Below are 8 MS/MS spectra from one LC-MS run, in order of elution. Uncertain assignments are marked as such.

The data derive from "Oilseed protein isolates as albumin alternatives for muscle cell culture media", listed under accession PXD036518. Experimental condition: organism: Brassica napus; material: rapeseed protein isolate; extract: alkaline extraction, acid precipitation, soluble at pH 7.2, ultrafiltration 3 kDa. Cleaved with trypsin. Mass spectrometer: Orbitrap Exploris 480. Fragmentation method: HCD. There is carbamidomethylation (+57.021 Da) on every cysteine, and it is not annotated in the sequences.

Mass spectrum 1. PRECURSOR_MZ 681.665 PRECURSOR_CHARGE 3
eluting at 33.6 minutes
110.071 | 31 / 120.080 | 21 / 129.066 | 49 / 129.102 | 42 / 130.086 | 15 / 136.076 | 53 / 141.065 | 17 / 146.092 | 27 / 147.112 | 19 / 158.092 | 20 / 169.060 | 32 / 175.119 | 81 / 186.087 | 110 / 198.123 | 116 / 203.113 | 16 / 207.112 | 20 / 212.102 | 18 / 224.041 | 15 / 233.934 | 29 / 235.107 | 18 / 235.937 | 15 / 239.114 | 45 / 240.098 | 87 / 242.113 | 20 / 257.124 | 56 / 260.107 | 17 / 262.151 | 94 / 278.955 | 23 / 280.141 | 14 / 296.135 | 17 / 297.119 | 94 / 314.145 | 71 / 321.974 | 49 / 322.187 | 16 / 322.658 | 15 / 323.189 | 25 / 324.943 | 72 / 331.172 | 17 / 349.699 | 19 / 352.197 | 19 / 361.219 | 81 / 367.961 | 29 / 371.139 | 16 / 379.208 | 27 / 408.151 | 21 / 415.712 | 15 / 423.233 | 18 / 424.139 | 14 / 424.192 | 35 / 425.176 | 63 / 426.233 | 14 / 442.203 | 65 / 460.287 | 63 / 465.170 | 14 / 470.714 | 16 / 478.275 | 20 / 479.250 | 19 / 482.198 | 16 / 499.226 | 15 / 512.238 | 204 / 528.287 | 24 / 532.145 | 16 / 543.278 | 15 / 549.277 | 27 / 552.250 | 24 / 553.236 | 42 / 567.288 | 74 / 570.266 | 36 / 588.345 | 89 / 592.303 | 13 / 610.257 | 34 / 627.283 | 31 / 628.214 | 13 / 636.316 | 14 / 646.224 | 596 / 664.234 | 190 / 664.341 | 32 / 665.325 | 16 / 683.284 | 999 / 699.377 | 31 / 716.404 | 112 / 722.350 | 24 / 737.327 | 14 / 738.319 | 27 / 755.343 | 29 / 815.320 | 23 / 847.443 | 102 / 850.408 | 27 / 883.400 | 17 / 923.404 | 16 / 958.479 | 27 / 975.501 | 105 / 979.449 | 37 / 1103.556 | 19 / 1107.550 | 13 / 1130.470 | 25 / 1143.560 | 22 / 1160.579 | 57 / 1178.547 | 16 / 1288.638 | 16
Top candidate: QQGQQGQQGQQMQQVVSR (secure)
Modified residues: none
Share of listed intensity explained: 33%
Protein: (rape) hypothetical protein (DARMORV10_A01P18340.1, A0A816XSA4)
Residues the ladder does not order: none
Labelled peaks:
158.092,y1-NH3+
175.119,y1+
239.114,b2-H2O+
240.098,b2-NH3+
257.124,b2+
262.151,y2+
296.135,b3-H2O+
297.119,b3-NH3+
314.145,b3+
349.699,y6-H2O++
361.219,y3+
415.712,y7-NH3++
424.192,b4-H2O+
425.176,b4-NH3+
442.203,b4+
460.287,y4+
479.250,y8-H2O++
543.278,y9-H2O++
552.250,b5-H2O+
553.236,b5-NH3+
570.266,b5+
588.345,y5+
610.257,b6-NH3+
627.283,b6+
636.316,y11-NH3++
699.377,y6-NH3+
716.404,y6+
737.327,b7-H2O+
738.319,b7-NH3+
755.343,b7+
847.443,y7+
883.400,b8+
958.479,y8-NH3+
975.501,y8+
1103.556,y9+
1143.560,y10-NH3+
1160.579,y10+
1288.638,y11+

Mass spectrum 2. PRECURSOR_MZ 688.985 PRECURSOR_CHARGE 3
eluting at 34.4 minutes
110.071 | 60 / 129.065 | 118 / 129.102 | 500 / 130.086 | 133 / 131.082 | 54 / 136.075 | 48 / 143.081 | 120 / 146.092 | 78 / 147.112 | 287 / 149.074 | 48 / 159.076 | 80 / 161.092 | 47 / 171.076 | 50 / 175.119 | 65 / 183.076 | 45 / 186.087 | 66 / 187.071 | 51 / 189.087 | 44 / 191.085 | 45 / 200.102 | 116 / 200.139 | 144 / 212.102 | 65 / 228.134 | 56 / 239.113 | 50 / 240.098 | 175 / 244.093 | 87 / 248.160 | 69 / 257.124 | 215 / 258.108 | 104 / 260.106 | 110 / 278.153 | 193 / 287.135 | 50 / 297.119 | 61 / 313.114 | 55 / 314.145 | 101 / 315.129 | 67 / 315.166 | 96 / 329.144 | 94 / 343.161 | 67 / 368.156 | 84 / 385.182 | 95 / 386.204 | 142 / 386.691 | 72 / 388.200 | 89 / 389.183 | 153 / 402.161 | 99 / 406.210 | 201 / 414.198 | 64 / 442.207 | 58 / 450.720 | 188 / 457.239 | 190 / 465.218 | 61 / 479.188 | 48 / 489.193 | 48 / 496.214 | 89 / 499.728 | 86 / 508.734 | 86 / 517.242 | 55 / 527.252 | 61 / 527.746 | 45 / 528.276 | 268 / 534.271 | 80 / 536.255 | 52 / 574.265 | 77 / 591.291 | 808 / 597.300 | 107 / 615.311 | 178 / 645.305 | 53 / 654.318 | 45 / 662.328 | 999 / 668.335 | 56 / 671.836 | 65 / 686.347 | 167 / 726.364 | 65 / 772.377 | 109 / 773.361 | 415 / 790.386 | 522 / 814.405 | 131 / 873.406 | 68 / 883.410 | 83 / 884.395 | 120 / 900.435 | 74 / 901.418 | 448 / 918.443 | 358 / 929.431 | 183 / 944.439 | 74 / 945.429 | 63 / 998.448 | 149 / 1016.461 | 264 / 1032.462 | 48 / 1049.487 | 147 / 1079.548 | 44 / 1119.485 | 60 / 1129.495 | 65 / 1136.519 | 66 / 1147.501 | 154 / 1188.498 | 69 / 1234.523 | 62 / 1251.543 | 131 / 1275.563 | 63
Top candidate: AKDAAASAQDSMQQAGQQMK (secure)
Modified residues: none
Share of listed intensity explained: 78%
Residues the ladder does not order: A1-K2
Labelled peaks:
129.065,AG internal
129.102,y1-H2O+
130.086,y1-NH3+
131.082,AS-CO internal
143.081,AA internal
147.112,y1+
159.076,AS internal
186.087,GQ internal
187.071,DA internal
200.102,AQ internal
200.139,b2+
244.093,QD internal
257.124,QQ internal
258.108,DAA internal
260.106,MQ internal
278.153,y2+
287.135,SAQ internal
314.145,GQQ internal
315.129,AQD internal
315.166,b3+
329.144,DAAA internal
385.182,QQAG internal
386.204,b4+
388.200,y3-H2O+
389.183,y3-NH3+
402.161,SAQD internal
406.210,y3+
457.239,b5+
465.218,b10++
499.728,b11-H2O++
508.734,b11++
517.242,y4-NH3+
528.276,b6+
534.271,y4+
591.291,y5+
597.300,b7-H2O+
615.311,b7+
645.305,y6-NH3+
662.328,y6+
668.335,b8-H2O+
686.347,b8+
773.361,y7-NH3+
790.386,y7+
814.405,b9+
901.418,y8-NH3+
918.443,y8+
929.431,b10+
998.448,b11-H2O+
1016.461,b11+
1032.462,y9-NH3+
1049.487,y9+
1119.485,y10-NH3+
1129.495,b12-H2O+
1136.519,y10+
1147.501,b12+
1234.523,y11-NH3+
1251.543,y11+
1275.563,b13+

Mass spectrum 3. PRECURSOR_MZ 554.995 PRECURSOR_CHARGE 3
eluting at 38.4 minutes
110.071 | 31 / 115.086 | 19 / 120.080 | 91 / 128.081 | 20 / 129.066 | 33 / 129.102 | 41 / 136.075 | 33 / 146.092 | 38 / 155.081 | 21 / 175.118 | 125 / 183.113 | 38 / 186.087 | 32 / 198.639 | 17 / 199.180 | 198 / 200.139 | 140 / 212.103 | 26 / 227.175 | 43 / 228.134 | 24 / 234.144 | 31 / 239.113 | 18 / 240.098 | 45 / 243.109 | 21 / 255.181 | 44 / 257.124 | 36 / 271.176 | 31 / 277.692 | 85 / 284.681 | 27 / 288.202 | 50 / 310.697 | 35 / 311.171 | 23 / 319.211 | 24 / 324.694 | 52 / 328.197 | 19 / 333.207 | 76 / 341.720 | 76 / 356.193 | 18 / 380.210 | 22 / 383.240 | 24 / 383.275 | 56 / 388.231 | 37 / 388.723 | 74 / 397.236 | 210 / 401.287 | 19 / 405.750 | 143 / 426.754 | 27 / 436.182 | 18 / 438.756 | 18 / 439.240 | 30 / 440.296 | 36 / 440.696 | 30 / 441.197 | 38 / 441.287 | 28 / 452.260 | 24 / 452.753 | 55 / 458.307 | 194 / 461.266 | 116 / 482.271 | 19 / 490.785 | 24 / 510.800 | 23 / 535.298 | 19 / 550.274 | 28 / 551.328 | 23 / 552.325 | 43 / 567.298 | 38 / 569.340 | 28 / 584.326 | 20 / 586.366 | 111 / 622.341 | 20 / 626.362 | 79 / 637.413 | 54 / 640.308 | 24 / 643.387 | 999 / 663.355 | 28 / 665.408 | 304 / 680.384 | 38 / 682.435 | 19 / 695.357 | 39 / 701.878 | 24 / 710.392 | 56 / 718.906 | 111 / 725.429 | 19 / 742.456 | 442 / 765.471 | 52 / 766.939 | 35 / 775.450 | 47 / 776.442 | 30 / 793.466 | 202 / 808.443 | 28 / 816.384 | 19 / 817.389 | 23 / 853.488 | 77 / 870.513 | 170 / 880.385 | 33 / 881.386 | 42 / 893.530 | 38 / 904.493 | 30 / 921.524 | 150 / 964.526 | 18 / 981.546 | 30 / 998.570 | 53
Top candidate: LIRGPQQQVGQGIIR (secure)
Modified residues: none
Share of listed intensity explained: 74%
Protein: (rape) hypothetical protein (BnaA01g24560D, A0A078H9R3)
Residues the ladder does not order: P5-Q6
Labelled peaks:
155.081,GP internal
175.118,y1+
186.087,GQ internal
199.180,a2+
200.139,QV-CO internal
227.175,b2+
228.134,QV internal
243.109,GQG internal
257.124,QQ internal
271.176,y2-NH3+
288.202,y2+
324.694,b6-NH3++
333.207,b6++
356.193,QQV internal
383.275,b3+
388.231,b7-H2O++
388.723,b7-NH3++
397.236,b7++
401.287,y3+
439.240,RGPQ internal
440.296,b4+
452.260,b8-H2O++
452.753,b8-NH3++
458.307,y4+
461.266,b8++
510.800,b9++
569.340,y5-NH3+
586.366,y5+
626.362,y6-NH3+
637.413,a6+
643.387,y6+
665.408,b6+
710.392,y13-NH3++
718.906,y13++
725.429,y7-NH3+
742.456,y7+
765.471,a7+
766.939,y14-NH3++
775.450,y14++
776.442,b7-NH3+
793.466,b7+
853.488,y8-NH3+
870.513,y8+
893.530,a8+
904.493,b8-NH3+
921.524,b8+
981.546,y9-NH3+
998.570,y9+

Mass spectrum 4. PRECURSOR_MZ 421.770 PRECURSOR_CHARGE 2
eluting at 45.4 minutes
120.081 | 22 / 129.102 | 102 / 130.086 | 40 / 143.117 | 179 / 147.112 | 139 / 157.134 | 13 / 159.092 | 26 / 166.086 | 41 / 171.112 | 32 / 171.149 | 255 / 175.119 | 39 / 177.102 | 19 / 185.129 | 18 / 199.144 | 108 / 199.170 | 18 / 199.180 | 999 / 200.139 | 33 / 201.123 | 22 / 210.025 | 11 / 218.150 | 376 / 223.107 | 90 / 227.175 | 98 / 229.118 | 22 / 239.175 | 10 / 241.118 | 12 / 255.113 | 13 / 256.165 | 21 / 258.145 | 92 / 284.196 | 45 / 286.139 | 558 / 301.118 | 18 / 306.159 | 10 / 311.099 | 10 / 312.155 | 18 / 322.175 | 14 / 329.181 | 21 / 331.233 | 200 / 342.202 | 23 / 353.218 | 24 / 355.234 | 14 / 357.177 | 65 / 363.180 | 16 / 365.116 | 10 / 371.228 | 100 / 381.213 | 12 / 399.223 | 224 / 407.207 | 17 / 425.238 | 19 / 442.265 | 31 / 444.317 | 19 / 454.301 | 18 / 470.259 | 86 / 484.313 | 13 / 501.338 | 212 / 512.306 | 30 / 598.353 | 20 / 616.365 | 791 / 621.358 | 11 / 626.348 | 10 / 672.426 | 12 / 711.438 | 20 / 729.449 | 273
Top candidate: LLDGLIAK (uncertain); LIDGLIAK (uncertain)
Labelled peaks, taking the likeliest candidate:
129.102,y1-H2O+
130.086,y1-NH3+
143.117,GL-CO internal
147.112,y1+
157.134,IA-CO internal
171.112,GL internal
185.129,IA internal
199.180,a2+
200.139,y2-H2O+
201.123,y2-NH3+
218.150,y2+
227.175,b2+
229.118,LD internal
284.196,GLI internal
286.139,LDG internal
331.233,y3+
342.202,b3+
355.234,GLIA internal
371.228,a4+
381.213,b4-H2O+
399.223,b4+
444.317,y4+
484.313,y5-NH3+
501.338,y5+
512.306,b5+
598.353,y6-H2O+
616.365,y6+
711.438,y7-H2O+
729.449,y7+

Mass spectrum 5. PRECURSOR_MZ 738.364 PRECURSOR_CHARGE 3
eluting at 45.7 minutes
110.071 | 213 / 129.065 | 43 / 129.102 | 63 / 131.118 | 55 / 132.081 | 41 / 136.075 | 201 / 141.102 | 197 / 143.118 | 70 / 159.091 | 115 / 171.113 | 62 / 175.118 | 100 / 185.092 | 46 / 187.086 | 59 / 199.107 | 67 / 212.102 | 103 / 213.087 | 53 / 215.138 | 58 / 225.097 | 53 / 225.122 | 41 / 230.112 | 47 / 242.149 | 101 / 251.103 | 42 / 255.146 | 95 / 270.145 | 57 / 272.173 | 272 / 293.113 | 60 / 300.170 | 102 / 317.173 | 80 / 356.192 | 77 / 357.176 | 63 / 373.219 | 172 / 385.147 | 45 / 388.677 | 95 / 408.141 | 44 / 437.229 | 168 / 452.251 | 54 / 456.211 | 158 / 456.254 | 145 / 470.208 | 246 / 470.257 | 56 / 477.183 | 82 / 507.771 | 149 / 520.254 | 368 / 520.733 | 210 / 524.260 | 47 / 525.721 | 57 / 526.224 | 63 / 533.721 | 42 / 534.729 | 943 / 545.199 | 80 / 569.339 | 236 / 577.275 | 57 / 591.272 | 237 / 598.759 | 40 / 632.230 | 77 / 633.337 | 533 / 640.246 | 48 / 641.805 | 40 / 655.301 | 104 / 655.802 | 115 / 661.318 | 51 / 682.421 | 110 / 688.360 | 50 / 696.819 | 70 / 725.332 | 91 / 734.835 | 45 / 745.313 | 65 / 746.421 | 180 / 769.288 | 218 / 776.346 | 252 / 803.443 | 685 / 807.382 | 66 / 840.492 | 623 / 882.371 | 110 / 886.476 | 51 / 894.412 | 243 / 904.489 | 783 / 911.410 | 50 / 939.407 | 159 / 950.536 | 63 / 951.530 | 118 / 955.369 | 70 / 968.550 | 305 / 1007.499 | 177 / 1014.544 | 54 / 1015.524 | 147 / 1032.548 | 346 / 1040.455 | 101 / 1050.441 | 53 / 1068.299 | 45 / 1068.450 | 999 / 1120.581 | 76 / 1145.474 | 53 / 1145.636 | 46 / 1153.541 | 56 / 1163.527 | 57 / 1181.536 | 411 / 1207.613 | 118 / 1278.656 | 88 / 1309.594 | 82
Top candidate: LWHSHDYEIQTGLLM(ox)TPR (secure)
Modified residues: oxidation on M15
Share of listed intensity explained: 78%
Residues the ladder does not order: L1-W2
Labelled peaks:
110.071,H immonium
136.075,Y immonium
143.118,GL-CO internal
159.091,W immonium
171.113,GL internal
175.118,y1+
199.107,TP internal
212.102,QT-H2O internal
225.097,HS internal
230.112,QT internal
242.149,IQ internal
255.146,y2-NH3+
272.173,y2+
293.113,YE internal
300.170,b2+
317.173,y5++
356.192,y3-NH3+
373.219,y3+
388.677,b6++
408.141,DYE internal
437.229,b3+
456.254,y4-CH4SO+
470.208,b7++
477.183,HSHD internal
507.771,y9-H2O++
520.254,y4+
524.260,b4+
525.721,b8-H2O++
526.224,b8-H2O++ iso1
534.729,b8++
545.199,HDYE internal
569.339,y5-CH4SO+
591.272,b9++
633.337,y5+
655.301,b10++
655.802,b10++ iso1
661.318,b5+
682.421,y6-CH4SO+
696.819,b11-H2O++
725.332,b12-H2O++
746.421,y6+
776.346,b6+
803.443,y7+
840.492,y8-CH4SO+
886.476,y8-H2O+
904.489,y8+
911.410,a7+
939.407,b7+
968.550,y9-CH4SO+
1014.544,y9-H2O+
1015.524,y9-NH3+
1032.548,y9+
1040.455,a8+
1050.441,b8-H2O+
1068.450,b8+
1145.636,y10+
1153.541,a9+
1163.527,b9-H2O+
1181.536,b9+
1309.594,b10+

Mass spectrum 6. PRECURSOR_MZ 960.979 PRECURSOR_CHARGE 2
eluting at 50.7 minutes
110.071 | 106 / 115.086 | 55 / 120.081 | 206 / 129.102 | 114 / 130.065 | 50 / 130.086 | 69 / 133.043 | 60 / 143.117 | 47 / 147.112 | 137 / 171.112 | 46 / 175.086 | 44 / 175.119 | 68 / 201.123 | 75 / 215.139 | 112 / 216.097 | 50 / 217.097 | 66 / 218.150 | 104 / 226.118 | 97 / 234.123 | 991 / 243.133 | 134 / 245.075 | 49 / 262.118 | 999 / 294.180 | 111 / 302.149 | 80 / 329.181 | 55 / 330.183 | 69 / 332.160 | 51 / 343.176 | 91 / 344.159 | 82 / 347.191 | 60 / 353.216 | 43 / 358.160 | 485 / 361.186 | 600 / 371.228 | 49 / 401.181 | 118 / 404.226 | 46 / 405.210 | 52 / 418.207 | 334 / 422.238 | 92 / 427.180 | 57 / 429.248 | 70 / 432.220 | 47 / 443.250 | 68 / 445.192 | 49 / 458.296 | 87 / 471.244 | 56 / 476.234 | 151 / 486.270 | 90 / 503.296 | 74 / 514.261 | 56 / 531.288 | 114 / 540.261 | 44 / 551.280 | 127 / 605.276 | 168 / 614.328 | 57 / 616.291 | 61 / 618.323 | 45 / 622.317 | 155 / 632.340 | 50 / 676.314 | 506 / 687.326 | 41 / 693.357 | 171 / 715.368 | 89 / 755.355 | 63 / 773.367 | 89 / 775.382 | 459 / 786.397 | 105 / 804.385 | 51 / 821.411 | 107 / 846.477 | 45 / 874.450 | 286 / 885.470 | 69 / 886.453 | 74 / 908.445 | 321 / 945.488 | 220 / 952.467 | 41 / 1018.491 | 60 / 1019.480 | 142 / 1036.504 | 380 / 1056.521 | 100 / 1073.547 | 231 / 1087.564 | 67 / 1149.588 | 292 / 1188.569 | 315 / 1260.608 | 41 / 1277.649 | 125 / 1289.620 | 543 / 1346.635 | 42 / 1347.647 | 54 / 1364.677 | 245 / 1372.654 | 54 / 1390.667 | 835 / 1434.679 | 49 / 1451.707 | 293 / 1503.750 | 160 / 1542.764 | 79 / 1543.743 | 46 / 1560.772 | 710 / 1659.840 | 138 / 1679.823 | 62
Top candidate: NFVGLTTDQAVVAEEEAK (secure)
Modified residues: none
Share of listed intensity explained: 63%
Protein: glutathione transferase (BnaCnng19060D, A0A078ILW4)
Residues the ladder does not order: N1-F2
Labelled peaks:
120.081,F immonium
129.102,y1-H2O+
130.086,y1-NH3+
143.117,GL-CO internal
147.112,y1+
171.112,GL internal
201.123,y2-NH3+
215.139,LT internal
218.150,y2+
234.123,a2+
262.118,b2+
329.181,y3-H2O+
343.176,b3-H2O+
344.159,b3-NH3+
347.191,y3+
361.186,b3+
371.228,VGLT internal
401.181,b4-NH3+
418.207,b4+
476.234,y4+
503.296,a5+
514.261,b5-NH3+
531.288,b5+
605.276,y5+
614.328,b6-H2O+
632.340,b6+
676.314,y6+
687.326,y13-NH3++
775.382,y7+
821.411,y16-H2O++
874.450,y8+
945.488,y9+
952.467,prec-NH3++
1056.521,y10-NH3+
1073.547,y10+
1188.569,y11+
1289.620,y12+
1372.654,y13-H2O+
1390.667,y13+
1503.750,y14+
1542.764,y15-H2O+
1543.743,y15-NH3+
1560.772,y15+
1659.840,y16+
Likely co-fragmented peptide: IEDLSSQLQSQAAEQFK (2+), giving b2+ 243.133, y2+ 294.180, b3+ 358.160, y3+ 422.238, b4+ 471.244, y4+ 551.280, y5+ 622.317, y6+ 693.357, b7+ 773.367, b8+ 886.453, y8+ 908.445, y9+ 1036.504, y10+ 1149.588, y11+ 1277.649, y12+ 1364.677, y13+ 1451.707, y15+ 1679.823

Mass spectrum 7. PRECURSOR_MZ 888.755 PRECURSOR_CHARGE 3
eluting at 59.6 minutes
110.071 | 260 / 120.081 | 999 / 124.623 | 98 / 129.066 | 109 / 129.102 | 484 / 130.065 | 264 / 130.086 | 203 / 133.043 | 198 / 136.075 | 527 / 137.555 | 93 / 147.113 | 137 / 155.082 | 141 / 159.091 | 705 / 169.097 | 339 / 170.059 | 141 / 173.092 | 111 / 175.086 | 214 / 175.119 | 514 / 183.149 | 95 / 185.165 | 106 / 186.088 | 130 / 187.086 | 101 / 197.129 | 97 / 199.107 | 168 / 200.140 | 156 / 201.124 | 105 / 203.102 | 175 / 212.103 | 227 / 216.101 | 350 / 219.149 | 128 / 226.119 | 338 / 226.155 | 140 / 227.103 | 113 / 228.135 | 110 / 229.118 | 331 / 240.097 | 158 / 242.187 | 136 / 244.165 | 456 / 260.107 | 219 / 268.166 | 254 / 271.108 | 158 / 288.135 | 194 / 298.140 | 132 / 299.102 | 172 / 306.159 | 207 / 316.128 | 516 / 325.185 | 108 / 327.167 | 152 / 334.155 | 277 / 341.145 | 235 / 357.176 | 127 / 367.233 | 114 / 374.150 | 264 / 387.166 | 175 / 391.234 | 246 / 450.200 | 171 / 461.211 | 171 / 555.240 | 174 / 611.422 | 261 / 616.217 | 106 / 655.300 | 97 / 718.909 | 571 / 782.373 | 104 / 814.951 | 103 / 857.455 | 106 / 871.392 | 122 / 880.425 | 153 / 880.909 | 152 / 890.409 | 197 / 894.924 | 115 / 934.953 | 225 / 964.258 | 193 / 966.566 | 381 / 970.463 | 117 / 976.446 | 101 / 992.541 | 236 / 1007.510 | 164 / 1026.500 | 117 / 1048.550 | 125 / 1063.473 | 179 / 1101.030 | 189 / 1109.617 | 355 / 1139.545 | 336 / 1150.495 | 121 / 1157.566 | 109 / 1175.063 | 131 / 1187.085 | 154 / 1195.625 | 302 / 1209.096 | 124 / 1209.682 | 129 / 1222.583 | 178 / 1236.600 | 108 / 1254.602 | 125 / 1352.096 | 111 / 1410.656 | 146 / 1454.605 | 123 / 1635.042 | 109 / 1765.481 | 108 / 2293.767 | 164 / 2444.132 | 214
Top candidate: WEAPEIDNPDFKDDPELYVFPK (probable)
Modified residues: none
Share of listed intensity explained: 28%
Residues the ladder does not order: W1-E2, P4-E5, I6-D14, P15-V19
Labelled peaks:
120.081,F immonium
129.102,y1-H2O+
130.086,y1-NH3+
136.075,Y immonium
147.113,y1+
159.091,W immonium
226.155,y2-H2O+
244.165,y2+
288.135,a2+
298.140,EAP internal
316.128,b2+
387.166,b3+
391.234,y3+
992.541,y8+
1026.500,y17++
1139.545,y19++
1175.063,y20++

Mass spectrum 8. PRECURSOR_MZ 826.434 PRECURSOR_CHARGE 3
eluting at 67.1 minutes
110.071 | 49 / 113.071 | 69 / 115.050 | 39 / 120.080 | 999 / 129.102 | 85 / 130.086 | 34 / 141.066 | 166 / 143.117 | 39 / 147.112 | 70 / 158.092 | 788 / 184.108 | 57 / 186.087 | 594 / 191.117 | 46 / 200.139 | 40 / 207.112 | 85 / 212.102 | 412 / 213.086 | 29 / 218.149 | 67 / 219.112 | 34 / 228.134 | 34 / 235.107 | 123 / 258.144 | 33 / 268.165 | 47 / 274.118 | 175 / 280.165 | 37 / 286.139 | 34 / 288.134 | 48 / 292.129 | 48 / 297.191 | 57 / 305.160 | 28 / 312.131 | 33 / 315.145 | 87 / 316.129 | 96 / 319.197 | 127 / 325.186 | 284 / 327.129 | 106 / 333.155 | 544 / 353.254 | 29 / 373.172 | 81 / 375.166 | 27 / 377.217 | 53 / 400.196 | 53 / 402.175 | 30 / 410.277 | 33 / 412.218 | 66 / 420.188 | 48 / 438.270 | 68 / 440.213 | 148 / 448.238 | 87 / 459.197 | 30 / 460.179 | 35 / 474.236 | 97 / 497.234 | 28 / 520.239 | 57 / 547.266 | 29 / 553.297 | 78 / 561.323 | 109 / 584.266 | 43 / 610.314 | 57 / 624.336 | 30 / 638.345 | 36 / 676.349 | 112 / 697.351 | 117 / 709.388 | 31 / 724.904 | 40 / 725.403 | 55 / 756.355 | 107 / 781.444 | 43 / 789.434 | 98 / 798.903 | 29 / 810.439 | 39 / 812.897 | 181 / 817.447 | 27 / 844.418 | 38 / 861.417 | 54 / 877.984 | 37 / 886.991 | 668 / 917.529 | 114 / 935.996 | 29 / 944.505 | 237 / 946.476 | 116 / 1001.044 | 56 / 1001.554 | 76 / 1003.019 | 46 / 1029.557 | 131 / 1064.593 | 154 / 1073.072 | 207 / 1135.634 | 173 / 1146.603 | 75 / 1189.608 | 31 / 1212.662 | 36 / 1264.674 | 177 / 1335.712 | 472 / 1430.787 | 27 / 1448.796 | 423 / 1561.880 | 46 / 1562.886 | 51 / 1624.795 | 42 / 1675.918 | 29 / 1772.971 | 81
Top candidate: NAFSGIDPNIIAEAFKIDIETAK (secure)
Modified residues: none
Share of listed intensity explained: 81%
Protein: 11S globulin (BnaC08g43570D, A0A078FAN5)
Residues the ladder does not order: N1-A2
Labelled peaks:
120.080,F immonium
129.102,y1-H2O+
130.086,y1-NH3+
147.112,y1+
158.092,a2+
184.108,PN-CO internal
186.087,b2+
191.117,AF-CO internal
200.139,y2-H2O+
207.112,FS-CO internal
212.102,PN internal
213.086,DP internal
218.149,y2+
219.112,AF internal
228.134,NI internal
235.107,FS internal
258.144,SGI internal
274.118,FSG-H2O internal
286.139,GID internal
292.129,FSG internal
305.160,a3+
315.145,b3-H2O+
316.129,b3-NH3+
319.197,y3+
325.186,PNI internal
327.129,DPN internal
333.155,b3+
373.172,SGID internal
402.175,b4-H2O+
420.188,b4+
438.270,PNII internal
440.213,IDPN internal
448.238,y4+
459.197,b5-H2O+
460.179,b5-NH3+
561.323,y5+
638.345,PNIIAE internal
676.349,y6+
724.904,y13++
725.403,y13++ iso1
781.444,y14++
789.434,y7+
877.984,y16-H2O++
886.991,y16++
917.529,y8+
935.996,y17-NH3++
944.505,y17++
1001.044,y18++
1001.554,y18++ iso1
1029.557,y19++
1064.593,y9+
1073.072,y20++
1135.634,y10+
1146.603,y21++
1264.674,y11+
1335.712,y12+
1430.787,y13-H2O+
1448.796,y13+
1561.880,y14+
1562.886,y14+ iso1
1675.918,y15+
1772.971,y16+